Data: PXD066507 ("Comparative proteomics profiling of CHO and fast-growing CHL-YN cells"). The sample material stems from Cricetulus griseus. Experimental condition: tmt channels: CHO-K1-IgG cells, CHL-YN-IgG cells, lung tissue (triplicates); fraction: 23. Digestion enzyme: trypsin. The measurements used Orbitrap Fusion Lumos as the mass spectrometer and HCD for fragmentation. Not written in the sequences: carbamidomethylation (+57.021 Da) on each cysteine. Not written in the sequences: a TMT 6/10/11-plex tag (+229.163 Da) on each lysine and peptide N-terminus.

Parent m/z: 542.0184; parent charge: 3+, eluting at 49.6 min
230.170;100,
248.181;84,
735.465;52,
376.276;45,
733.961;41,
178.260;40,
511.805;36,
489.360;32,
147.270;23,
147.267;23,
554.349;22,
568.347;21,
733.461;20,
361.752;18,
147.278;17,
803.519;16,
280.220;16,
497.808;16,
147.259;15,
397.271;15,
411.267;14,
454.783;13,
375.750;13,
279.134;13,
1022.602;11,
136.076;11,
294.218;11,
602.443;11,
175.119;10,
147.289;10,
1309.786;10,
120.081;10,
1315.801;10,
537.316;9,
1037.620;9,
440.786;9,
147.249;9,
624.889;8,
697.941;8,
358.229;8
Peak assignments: {"376.276": "y1+", "489.360": "y2+", "602.443": "y3+", "803.519": "y5+", "1037.620": "y7+", "294.218": "b1++", "375.750": "b2++", "411.267": "b3++", "454.783": "b4++", "1022.602": "b5+", "511.805": "b5++", "568.347": "b6++", "624.889": "b7++", "733.461": "b2-NH3+", "136.076": "immonium Y", "230.170": "whole tag"}
Ranked matches:
- KYASNLLK (high, 99%)
Precursor mass error: +0.3 ppm
Intensity explained: 43%
Bond coverage: 7 of 7
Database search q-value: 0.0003
Measured neutral mass: 1623.033 Da
Residues the ladder does not order: none